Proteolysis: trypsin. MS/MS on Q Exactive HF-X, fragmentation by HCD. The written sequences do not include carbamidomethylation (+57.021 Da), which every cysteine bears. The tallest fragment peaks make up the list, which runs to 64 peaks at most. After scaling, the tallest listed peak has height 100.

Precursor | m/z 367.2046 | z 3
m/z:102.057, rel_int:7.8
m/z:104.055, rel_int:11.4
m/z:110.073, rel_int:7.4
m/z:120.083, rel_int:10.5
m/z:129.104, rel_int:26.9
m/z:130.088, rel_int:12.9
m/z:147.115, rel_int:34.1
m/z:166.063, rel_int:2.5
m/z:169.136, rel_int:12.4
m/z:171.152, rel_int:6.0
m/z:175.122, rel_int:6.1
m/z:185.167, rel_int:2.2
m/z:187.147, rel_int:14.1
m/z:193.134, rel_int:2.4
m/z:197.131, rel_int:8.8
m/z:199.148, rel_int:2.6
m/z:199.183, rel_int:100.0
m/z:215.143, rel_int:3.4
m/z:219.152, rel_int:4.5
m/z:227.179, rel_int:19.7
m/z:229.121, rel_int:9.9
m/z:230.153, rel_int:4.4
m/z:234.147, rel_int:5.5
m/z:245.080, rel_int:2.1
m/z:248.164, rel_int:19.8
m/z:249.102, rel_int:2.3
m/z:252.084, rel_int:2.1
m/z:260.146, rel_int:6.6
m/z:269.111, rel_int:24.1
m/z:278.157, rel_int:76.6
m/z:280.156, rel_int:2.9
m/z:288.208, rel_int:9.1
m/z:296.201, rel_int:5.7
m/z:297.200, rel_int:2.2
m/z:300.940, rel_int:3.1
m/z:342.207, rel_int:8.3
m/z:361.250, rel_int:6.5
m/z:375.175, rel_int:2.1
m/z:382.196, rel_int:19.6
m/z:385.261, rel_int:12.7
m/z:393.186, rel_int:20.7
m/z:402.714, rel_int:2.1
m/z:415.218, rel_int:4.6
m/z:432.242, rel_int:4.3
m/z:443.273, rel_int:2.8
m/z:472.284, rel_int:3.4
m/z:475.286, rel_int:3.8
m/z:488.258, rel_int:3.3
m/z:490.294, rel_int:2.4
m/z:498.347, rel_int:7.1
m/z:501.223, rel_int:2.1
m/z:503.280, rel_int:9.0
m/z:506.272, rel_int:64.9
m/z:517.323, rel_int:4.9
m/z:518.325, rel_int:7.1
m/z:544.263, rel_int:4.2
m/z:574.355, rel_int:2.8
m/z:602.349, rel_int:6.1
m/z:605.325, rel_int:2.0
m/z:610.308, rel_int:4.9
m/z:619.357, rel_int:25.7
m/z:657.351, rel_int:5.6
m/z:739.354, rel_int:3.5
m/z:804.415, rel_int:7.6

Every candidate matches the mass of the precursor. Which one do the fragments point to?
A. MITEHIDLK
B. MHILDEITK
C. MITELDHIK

The peptide is MHILDEITK (B). Matched b and y ions stand at 1 for A, 9 for B and 1 for C.

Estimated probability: 99%
Explained peaks: 147.115 y1, 248.164 y2, 361.250 y3, 490.294 y4, 605.325 y5, 269.111 b2, 382.196 b3, 610.308 b5, 739.354 b6, 129.104 y1-H2O, 130.088 y1-NH3, 230.153 y2-H2O, 472.284 y4-H2O, 342.207 int. ILD, 102.057 imm(E), 104.055 imm(M), 110.073 imm(H)